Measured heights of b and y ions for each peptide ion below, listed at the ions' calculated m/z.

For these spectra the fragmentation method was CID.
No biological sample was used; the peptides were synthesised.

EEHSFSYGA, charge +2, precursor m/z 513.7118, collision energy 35
147.076 Th, 16 [y2];
242.095 Th, 1 [b4²⁺];
259.092 Th, 1 [b2];
310.140 Th, 49 [y3];
359.146 Th, 1 [b6²⁺];
384.669 Th, 3 [y7²⁺];
396.151 Th, 16 [b3];
397.172 Th, 19 [y4];
440.677 Th, 10 [b7²⁺];
469.188 Th, 92 [b8²⁺];
483.183 Th, 11 [b4];
544.240 Th, 7 [y5];
630.252 Th, 20 [b5];
631.272 Th, 8 [y6];
717.284 Th, 43 [b6];
768.331 Th, 3 [y7];
880.347 Th, 100 [b7];
937.369 Th, 16 [b8]

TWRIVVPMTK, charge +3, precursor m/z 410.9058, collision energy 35
147.113 Th, 1 [y1];
190.104 Th, 1 [y3²⁺];
222.621 Th, 1 [b3²⁺];
238.631 Th, 35 [y4²⁺];
248.160 Th, 2 [y2];
279.163 Th, 2 [b4²⁺];
288.134 Th, 10 [b2];
288.165 Th, 10 [y5²⁺];
328.698 Th, 31 [b5²⁺];
337.699 Th, 1 [y6²⁺];
378.232 Th, 43 [b6²⁺];
379.201 Th, 7 [y3];
394.241 Th, 1 [y7²⁺];
426.758 Th, 1 [b7²⁺];
444.235 Th, 2 [b3];
472.292 Th, 16 [y8²⁺];
476.254 Th, 100 [y4];
492.278 Th, 2 [b8²⁺];
542.802 Th, 1 [b9²⁺];
557.319 Th, 6 [b4];
565.331 Th, 18 [y9²⁺];
575.322 Th, 20 [y5];
656.388 Th, 26 [b5];
674.391 Th, 3 [y6];
755.456 Th, 14 [b6];
787.475 Th, 1 [y7];
943.576 Th, 1 [y8];
983.549 Th, 1 [b8]

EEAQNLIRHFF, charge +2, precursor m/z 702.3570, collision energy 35
259.092 Th, 2 [b2];
313.155 Th, 12 [y2];
330.130 Th, 1 [b3];
450.214 Th, 16 [y3];
458.188 Th, 1 [b4];
477.754 Th, 2 [b8²⁺];
537.796 Th, 42 [y8²⁺];
546.283 Th, 39 [b9²⁺];
572.231 Th, 2 [b5];
573.314 Th, 40 [y9²⁺];
606.315 Th, 100 [y4];
619.817 Th, 89 [b10²⁺];
637.836 Th, 6 [y10²⁺];
685.315 Th, 20 [b6];
719.399 Th, 21 [y5];
798.399 Th, 3 [b7];
832.483 Th, 11 [y6];
946.526 Th, 16 [y7];
954.500 Th, 26 [b8];
1074.584 Th, 8 [y8];
1091.559 Th, 22 [b9];
1145.621 Th, 3 [y9];
1238.628 Th, 1 [b10]

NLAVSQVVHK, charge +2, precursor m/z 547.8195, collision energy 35
228.134 Th, 50 [b2];
284.172 Th, 13 [y2];
299.171 Th, 61 [b3];
349.203 Th, 2 [y6²⁺];
383.240 Th, 12 [y3];
398.240 Th, 21 [b4];
434.256 Th, 47 [y8²⁺];
482.309 Th, 8 [y4];
485.272 Th, 4 [b5];
490.798 Th, 8 [y9²⁺];
610.367 Th, 10 [y5];
613.330 Th, 2 [b6];
697.399 Th, 100 [y6];
712.399 Th, 7 [b7];
796.468 Th, 88 [y7];
811.467 Th, 10 [b8];
867.505 Th, 95 [y8];
948.526 Th, 18 [b9];
980.589 Th, 1 [y9]

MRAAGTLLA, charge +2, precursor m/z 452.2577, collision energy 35
203.139 Th, 11 [y2];
244.126 Th, 1 [b5²⁺];
288.149 Th, 1 [b2];
316.223 Th, 2 [y3];
351.192 Th, 7 [b7²⁺];
359.186 Th, 1 [b3];
386.737 Th, 1 [y8²⁺];
407.734 Th, 100 [b8²⁺];
417.271 Th, 1 [y4];
430.223 Th, 5 [b4];
474.292 Th, 1 [y5];
487.245 Th, 1 [b5];
545.329 Th, 1 [y6];
588.292 Th, 4 [b6];
616.366 Th, 1 [y7];
701.376 Th, 37 [b7];
772.468 Th, 1 [y8];
814.460 Th, 3 [b8]

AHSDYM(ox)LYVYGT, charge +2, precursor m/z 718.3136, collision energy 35
209.103 Th, 1 [b2];
296.135 Th, 1 [b3];
340.150 Th, 13 [y3];
361.134 Th, 1 [b6²⁺];
411.162 Th, 1 [b4];
417.676 Th, 1 [b7²⁺];
439.219 Th, 9 [y4];
499.208 Th, 5 [b8²⁺];
548.742 Th, 26 [b9²⁺];
574.226 Th, 5 [b5];
602.282 Th, 12 [y5];
630.274 Th, 53 [b10²⁺];
658.784 Th, 37 [b11²⁺];
721.261 Th, 1 [b6];
834.345 Th, 15 [b7];
862.401 Th, 2 [y7];
997.408 Th, 34 [b8];
1025.465 Th, 1 [y8];
1096.477 Th, 100 [b9];
1140.492 Th, 1 [y9];
1227.524 Th, 1 [y10];
1259.540 Th, 18 [b10];
1316.562 Th, 2 [b11]

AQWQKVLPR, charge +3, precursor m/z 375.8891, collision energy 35
175.119 Th, 4 [y1];
193.132 Th, 1 [y3²⁺];
200.103 Th, 12 [b2];
242.666 Th, 2 [y4²⁺];
272.172 Th, 26 [y2];
306.713 Th, 5 [y5²⁺];
321.672 Th, 2 [b5²⁺];
371.206 Th, 1 [b6²⁺];
385.256 Th, 12 [y3];
386.182 Th, 3 [b3];
427.748 Th, 9 [b7²⁺];
463.782 Th, 100 [y7²⁺];
476.274 Th, 1 [b8²⁺];
484.324 Th, 5 [y4];
514.241 Th, 3 [b4];
527.811 Th, 9 [y8²⁺];
612.419 Th, 1 [y5];
642.336 Th, 2 [b5];
741.404 Th, 4 [b6];
926.557 Th, 1 [y7]

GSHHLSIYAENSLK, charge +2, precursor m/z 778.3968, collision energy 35
260.197 Th, 1 [y2];
282.120 Th, 6 [b3];
347.229 Th, 2 [y3];
419.179 Th, 13 [b4];
448.225 Th, 1 [b8²⁺];
461.272 Th, 8 [y4];
469.253 Th, 1 [y8²⁺];
532.263 Th, 38 [b5];
548.265 Th, 1 [b10²⁺];
569.311 Th, 1 [y10²⁺];
590.314 Th, 7 [y5];
605.286 Th, 2 [b11²⁺];
619.295 Th, 9 [b6];
637.841 Th, 28 [y11²⁺];
648.802 Th, 7 [b12²⁺];
661.352 Th, 14 [y6];
705.344 Th, 11 [b13²⁺];
706.370 Th, 46 [y12²⁺];
732.379 Th, 13 [b7];
749.886 Th, 3 [y13²⁺];
824.415 Th, 36 [y7];
895.442 Th, 10 [b8];
937.499 Th, 19 [y8];
966.479 Th, 7 [b9];
1024.531 Th, 100 [y9];
1095.522 Th, 10 [b10];
1137.615 Th, 60 [y10];
1209.565 Th, 2 [b11];
1274.674 Th, 49 [y11];
1296.597 Th, 3 [b12];
1409.681 Th, 4 [b13];
1411.733 Th, 1 [y12]

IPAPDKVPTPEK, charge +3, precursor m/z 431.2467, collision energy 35
147.113 Th, 1 [y1];
187.108 Th, 1 [y3²⁺];
211.144 Th, 5 [b2];
237.632 Th, 1 [y4²⁺];
276.155 Th, 1 [y2];
282.181 Th, 3 [b3];
286.158 Th, 20 [y5²⁺];
311.682 Th, 1 [b6²⁺];
335.692 Th, 8 [y6²⁺];
361.216 Th, 11 [b7²⁺];
373.208 Th, 4 [y3];
379.234 Th, 1 [b4];
399.740 Th, 2 [y7²⁺];
409.742 Th, 2 [b8²⁺];
457.253 Th, 1 [y8²⁺];
460.266 Th, 1 [b9²⁺];
474.256 Th, 1 [y4];
494.261 Th, 2 [b5];
505.779 Th, 18 [y9²⁺];
541.298 Th, 19 [y10²⁺];
571.309 Th, 32 [y5];
573.314 Th, 6 [b11²⁺];
589.824 Th, 100 [y11²⁺];
622.356 Th, 9 [b6];
670.377 Th, 2 [y6];
721.424 Th, 4 [b7];
798.472 Th, 1 [y7];
913.499 Th, 1 [y8];
919.525 Th, 1 [b9];
1010.552 Th, 1 [y9]

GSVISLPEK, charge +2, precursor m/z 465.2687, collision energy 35
145.061 Th, 1 [b2];
147.113 Th, 1 [y1];
243.650 Th, 1 [y4²⁺];
244.129 Th, 20 [b3];
276.155 Th, 1 [y2];
287.166 Th, 1 [y5²⁺];
343.708 Th, 1 [y6²⁺];
357.213 Th, 40 [b4];
373.208 Th, 25 [y3];
393.242 Th, 45 [y7²⁺];
436.758 Th, 1 [y8²⁺];
444.245 Th, 21 [b5];
486.292 Th, 35 [y4];
557.329 Th, 13 [b6];
573.324 Th, 100 [y5];
654.382 Th, 1 [b7];
686.408 Th, 84 [y6];
783.425 Th, 5 [b8];
785.477 Th, 10 [y7];
872.509 Th, 1 [y8]

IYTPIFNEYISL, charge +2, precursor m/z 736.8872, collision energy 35
219.134 Th, 23 [y2];
277.155 Th, 10 [b2];
332.218 Th, 10 [y3];
378.202 Th, 40 [b3];
475.255 Th, 8 [b4];
495.281 Th, 20 [y4];
588.339 Th, 100 [b5];
624.324 Th, 44 [y5];
738.367 Th, 1 [y6];
849.451 Th, 35 [b7];
885.435 Th, 77 [y7];
978.493 Th, 25 [b8];
998.519 Th, 6 [y8];
1095.572 Th, 69 [y9];
1141.556 Th, 23 [b9];
1196.620 Th, 5 [y10];
1254.641 Th, 94 [b10];
1341.672 Th, 9 [b11];
1359.683 Th, 2 [y11]

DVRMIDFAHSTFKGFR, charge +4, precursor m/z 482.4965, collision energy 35
169.773 Th, 1 [y4³⁺];
175.119 Th, 12 [y1];
186.106 Th, 2 [b3²⁺];
190.108 Th, 5 [y3²⁺];
215.103 Th, 6 [b2];
252.478 Th, 2 [y6³⁺];
254.156 Th, 4 [y4²⁺];
281.489 Th, 1 [y7³⁺];
308.168 Th, 9 [b5²⁺];
322.187 Th, 10 [y2];
327.175 Th, 24 [y8³⁺];
327.690 Th, 24 [y5²⁺];
350.854 Th, 18 [y9³⁺];
371.204 Th, 8 [b3];
378.214 Th, 7 [y6²⁺];
379.209 Th, 54 [y3];
399.877 Th, 100 [y10³⁺];
421.730 Th, 26 [y7²⁺];
425.205 Th, 9 [b11³⁺];
438.219 Th, 21 [y11³⁺];
439.215 Th, 13 [b7²⁺];
474.227 Th, 28 [b12³⁺];
474.734 Th, 28 [b8²⁺];
475.914 Th, 18 [y12³⁺];
490.259 Th, 40 [y8²⁺];
502.244 Th, 17 [b4];
507.304 Th, 12 [y4];
519.594 Th, 8 [y13³⁺];
525.778 Th, 51 [y9²⁺];
543.263 Th, 15 [b9²⁺];
571.628 Th, 43 [y14³⁺];
599.312 Th, 52 [y10²⁺];
604.651 Th, 6 [y15³⁺];
615.328 Th, 20 [b5];
637.303 Th, 10 [b11²⁺];
654.372 Th, 6 [y5];
656.825 Th, 71 [y11²⁺];
710.838 Th, 4 [b12²⁺];
713.367 Th, 7 [y12²⁺];
730.355 Th, 42 [b6];
755.420 Th, 5 [y6];
774.885 Th, 3 [b13²⁺];
803.396 Th, 1 [b14²⁺];
842.452 Th, 5 [y7];
876.930 Th, 1 [b15²⁺];
877.424 Th, 7 [b7];
906.472 Th, 1 [y15²⁺];
948.461 Th, 5 [b8];
979.511 Th, 1 [y8];
1050.548 Th, 1 [y9];
1085.520 Th, 1 [b9];
1172.552 Th, 1 [b10]